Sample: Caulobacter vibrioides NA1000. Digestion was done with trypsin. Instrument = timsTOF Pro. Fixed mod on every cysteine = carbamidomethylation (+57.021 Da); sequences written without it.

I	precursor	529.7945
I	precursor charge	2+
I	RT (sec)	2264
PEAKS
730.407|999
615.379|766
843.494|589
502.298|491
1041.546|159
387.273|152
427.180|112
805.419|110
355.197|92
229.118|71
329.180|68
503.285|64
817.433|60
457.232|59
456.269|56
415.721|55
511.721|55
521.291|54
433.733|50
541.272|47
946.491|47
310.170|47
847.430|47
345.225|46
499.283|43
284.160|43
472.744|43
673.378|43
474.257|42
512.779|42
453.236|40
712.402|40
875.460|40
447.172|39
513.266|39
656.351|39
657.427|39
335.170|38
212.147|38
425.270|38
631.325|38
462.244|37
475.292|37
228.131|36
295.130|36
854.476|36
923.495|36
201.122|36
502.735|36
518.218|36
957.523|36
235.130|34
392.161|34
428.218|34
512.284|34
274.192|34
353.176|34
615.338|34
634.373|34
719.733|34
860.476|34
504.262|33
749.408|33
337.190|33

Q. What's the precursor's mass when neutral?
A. 1057.574 Da, from (m/z − 1.00728) × 2.

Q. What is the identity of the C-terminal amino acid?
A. Residue: arginine (R).

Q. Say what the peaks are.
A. 274.192 (y2), 387.273 (y3), 502.298 (y4), 615.379 (y5), 730.407 (y6), 843.494 (y7), 957.523 (y8), 329.180 (b3), 712.402 (y6-H2O), 427.180 (b4-NH3), 521.291 (parent-NH3²⁺), 201.122 (internal-LD-CO), 229.118 (internal-LD), 457.232 (internal-LDLD)

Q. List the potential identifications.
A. TNLDLDLVR, confident, 99%

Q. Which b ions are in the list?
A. b3.

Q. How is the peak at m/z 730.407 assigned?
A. m/z 730.407 = y6; the last 6 residues (DLDLVR), charge 1+.

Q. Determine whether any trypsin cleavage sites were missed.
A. There are none.

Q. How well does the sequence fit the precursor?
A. From the calculated m/z, 529.7957, an error of -2.2 ppm follows.